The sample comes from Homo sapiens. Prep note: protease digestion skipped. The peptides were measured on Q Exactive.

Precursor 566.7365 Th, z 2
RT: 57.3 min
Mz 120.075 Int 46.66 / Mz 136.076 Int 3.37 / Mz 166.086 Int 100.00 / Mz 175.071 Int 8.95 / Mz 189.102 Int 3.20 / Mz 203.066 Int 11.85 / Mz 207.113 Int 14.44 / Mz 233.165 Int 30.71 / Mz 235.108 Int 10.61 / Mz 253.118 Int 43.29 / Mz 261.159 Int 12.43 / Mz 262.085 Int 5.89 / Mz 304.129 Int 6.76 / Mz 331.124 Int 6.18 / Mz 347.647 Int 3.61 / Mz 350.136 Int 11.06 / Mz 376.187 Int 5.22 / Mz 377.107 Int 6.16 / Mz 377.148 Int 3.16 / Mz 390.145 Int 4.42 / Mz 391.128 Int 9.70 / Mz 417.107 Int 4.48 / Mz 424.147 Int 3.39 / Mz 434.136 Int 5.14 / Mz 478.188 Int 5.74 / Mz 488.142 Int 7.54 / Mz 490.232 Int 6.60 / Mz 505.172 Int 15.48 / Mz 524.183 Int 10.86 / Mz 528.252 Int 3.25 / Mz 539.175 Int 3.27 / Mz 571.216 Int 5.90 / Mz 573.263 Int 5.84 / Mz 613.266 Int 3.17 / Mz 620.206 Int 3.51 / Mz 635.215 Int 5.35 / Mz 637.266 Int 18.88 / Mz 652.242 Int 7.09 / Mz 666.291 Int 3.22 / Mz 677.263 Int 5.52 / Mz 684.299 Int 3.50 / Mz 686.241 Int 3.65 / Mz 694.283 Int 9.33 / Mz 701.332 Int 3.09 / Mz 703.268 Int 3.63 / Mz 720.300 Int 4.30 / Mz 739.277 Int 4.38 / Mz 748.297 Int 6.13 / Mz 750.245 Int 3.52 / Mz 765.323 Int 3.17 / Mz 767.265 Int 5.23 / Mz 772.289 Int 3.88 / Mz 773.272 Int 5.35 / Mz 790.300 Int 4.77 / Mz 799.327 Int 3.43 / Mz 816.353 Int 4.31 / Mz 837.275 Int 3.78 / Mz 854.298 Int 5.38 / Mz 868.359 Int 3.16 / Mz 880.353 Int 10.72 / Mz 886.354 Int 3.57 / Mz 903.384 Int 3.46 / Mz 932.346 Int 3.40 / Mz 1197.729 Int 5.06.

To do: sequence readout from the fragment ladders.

Precursor (2+) at m/z 566.7365: neutral mass 1131.458 Da.

b ladder as read from the N-terminus, with a proton (1.007) as the base:
b2 261.159: +260.152 = tentatively F + L/I, order unknown
b3 376.187: +115.028 = D
b4 490.232: +114.045 = N
b5 637.266: +147.034 = M(+15.99)
b6 694.283: +57.017 = G
b7 765.323: +71.040 = A
b8 880.353: +115.030 = D
From the final b ion to the full peptide (MH+, water subtracted): 234.10 = tentatively A + Y, or F + S, or H + P, order unknown

Partial sequence: [260.152 Da]DNM[Oxidation]GAD[234.10 Da].

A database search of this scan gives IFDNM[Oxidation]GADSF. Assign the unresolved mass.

260.152: IF, 260.152 by calculation
234.10: SF, 234.100 by calculation
The peptide's calculated mass is 1131.454 Da.

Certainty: confident
Labelled peaks: y1 (166.086); y2 (253.118); a2 (233.165); b5 (637.266); b2 (261.159); internal DS (203.066); y3-18 (350.136); internal FDNM[Oxidation] (524.183); b8 (880.353); y2-18 (235.108); internal M[Oxidation]GAD (391.128); b6 (694.283); internal DS-28 (175.071); b4 (490.232); internal GADS (331.124); b7-17 (748.297); internal NM[Oxidation] (262.085); b6-17 (677.263); y8-18 (854.298); b3 (376.187); internal DNM[Oxidation]G (434.136); internal NM[Oxidation]GA (390.145); y7-18 (739.277); b8-64 (816.353); b9-64 (903.384); a6 (666.291); b7 (765.323); internal FDN (377.148)